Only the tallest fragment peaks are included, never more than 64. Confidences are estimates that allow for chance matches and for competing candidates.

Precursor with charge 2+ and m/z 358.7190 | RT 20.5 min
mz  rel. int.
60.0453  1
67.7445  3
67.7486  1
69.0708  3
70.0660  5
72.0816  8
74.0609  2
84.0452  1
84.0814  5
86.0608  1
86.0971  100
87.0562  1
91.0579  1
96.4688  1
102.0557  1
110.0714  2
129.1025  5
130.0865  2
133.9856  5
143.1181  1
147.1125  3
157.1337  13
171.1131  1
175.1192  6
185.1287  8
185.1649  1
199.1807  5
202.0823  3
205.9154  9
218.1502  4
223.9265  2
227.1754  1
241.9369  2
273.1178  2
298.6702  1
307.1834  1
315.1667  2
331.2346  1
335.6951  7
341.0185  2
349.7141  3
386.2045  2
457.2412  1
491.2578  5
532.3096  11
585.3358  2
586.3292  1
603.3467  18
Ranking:
* IASNIAK - near certain
Modified residues: none | Monoisotopic mass: 715.4228 Da | Precursor error: +0.8 ppm | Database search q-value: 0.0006
Fragment annotation:
  86.10 immonium L/I
  603.35 y(6)+
  157.13 a(2)+
  532.31 y(5)+
  185.13 b(2)+
  129.10 y(1)-H2O+
  84.08 immonium K-NH3
  218.15 y(2)+
  147.11 y(1)+
  349.71 precursor-H2O++
  202.08 internal-SN
  386.20 b(4)+
  315.17 internal-SNI
  130.09 y(1)-NH3+
  273.12 internal-ASN
  585.34 y(6)-H2O+
  60.05 immonium S
  87.06 immonium N
  331.23 y(3)+

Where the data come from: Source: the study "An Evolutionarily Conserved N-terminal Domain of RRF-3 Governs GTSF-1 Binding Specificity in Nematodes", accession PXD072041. The study's record names Caenorhabditis briggsae and Pristionchus pacificus. The sample: material: whole animals (gravid adults); genotype: wild type; treatment: IgG control (rabbit IgG); time: adult; extract: immunoprecipitation. Proteins were cut into peptides with trypsin. MS2 spectra: HCD, acquired on Q Exactive Plus.